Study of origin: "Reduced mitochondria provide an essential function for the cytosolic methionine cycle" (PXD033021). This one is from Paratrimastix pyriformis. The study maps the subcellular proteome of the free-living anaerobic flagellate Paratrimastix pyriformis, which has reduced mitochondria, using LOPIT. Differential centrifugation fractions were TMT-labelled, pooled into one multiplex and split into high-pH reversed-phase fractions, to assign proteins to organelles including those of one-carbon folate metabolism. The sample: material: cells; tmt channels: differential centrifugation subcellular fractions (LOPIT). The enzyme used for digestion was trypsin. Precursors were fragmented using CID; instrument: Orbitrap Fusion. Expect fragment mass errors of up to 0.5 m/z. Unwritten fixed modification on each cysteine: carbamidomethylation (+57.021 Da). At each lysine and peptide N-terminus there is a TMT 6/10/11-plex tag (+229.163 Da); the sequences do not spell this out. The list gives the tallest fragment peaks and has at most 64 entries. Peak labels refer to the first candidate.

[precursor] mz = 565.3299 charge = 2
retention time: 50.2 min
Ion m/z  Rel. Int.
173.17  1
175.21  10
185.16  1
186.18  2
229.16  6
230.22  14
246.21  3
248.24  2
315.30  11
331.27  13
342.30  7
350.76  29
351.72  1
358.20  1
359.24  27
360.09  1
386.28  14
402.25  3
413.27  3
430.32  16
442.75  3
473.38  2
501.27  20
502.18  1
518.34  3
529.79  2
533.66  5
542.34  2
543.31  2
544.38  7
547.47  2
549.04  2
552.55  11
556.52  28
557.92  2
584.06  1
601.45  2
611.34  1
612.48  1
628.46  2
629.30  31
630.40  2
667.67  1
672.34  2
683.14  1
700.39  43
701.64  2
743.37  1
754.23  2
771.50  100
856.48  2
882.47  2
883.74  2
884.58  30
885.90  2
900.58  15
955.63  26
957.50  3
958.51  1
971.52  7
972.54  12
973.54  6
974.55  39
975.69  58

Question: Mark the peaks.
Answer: 175.21 -> y1 +R, 246.21 -> y2 +A, 629.30 -> y6, 315.30 -> y6^2+, 700.39 -> y7 +A, 350.76 -> y7^2+, 771.50 -> y8 +A, 386.28 -> y8^2+, 884.58 -> b7, 955.63 -> b8 +A, 229.16 -> y2-NH3, 331.27 -> a1, 402.25 -> a2, 601.45 -> a4, 359.24 -> b1 or y3, 430.32 -> b2 or y4, 501.27 -> b3 or y5, 556.52 -> precursor-H2O^2+, 630.40 -> y6 isotope

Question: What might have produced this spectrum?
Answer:
* EAAQAALAR - 99%